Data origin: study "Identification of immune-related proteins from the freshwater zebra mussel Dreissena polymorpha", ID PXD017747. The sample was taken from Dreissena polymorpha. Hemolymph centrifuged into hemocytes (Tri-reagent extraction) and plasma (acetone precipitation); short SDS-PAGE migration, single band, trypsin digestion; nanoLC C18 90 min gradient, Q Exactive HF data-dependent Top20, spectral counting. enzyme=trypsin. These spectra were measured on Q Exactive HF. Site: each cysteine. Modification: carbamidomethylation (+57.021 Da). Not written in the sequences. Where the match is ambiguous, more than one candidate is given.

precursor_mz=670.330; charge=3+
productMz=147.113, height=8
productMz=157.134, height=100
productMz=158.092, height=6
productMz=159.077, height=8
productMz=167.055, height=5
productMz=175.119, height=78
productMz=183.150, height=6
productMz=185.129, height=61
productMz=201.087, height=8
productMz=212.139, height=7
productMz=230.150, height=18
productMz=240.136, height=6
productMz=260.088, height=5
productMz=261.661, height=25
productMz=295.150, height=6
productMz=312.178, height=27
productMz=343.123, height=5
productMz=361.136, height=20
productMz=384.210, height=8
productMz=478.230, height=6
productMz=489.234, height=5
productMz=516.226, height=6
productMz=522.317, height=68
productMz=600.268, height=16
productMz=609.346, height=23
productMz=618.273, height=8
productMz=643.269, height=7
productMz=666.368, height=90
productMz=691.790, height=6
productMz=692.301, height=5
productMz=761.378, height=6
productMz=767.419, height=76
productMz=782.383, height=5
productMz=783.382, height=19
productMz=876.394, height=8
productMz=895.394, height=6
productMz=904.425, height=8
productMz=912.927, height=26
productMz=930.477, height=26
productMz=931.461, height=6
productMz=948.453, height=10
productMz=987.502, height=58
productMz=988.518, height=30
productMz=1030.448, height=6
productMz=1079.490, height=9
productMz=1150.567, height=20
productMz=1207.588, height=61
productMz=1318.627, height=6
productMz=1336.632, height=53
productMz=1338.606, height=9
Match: LASGDTKEGYGYTGSPIHR
Confidence: very strong
Formula: C87H133N25O30; Theoretical neutral mass: 2007.9650 Da; Bonds covered: 14 of 18
Explained peaks: y1 at 175.119, y2 at 312.178, y4 at 522.317, y4^2 at 261.661, y5 at 609.346, y6 at 666.368, y7 at 767.419, y7^2 at 384.210, y8 at 930.477, y9 at 987.502, y10 at 1150.567, y11 at 1207.588, y12 at 1336.632, y14^2 at 783.382, y17^2 at 912.927, y18^2 at 948.453, b2 at 185.129, b11 at 1079.490, y1-17 at 158.092, y2-17 at 295.150, y12-18 at 1318.627, y17-17^2 at 904.425, b14-17^2 at 692.301, a2 at 157.134, AS internal at 159.077, TK-18 internal at 212.139, TK internal at 230.150, SGD internal at 260.088, SGDT internal at 361.136, KEGY internal at 478.230